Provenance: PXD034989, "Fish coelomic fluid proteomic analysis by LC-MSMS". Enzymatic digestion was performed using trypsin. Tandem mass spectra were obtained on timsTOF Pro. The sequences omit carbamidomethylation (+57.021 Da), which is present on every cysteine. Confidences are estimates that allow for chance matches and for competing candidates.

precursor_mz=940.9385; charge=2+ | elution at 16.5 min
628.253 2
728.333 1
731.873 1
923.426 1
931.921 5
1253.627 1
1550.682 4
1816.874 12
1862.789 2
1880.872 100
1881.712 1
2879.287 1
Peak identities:
1253.627 → y10+
628.253 → b6+
1550.682 → b13+
931.921 → precursor-H2O++
1880.872 → precursor+
Putative peptide: TCGTHAPYM[Oxidation]RPVYPSK
Estimated probability: 60%
Other contenders: other (prob. 40%)
Measured neutral mass: 1879.862 Da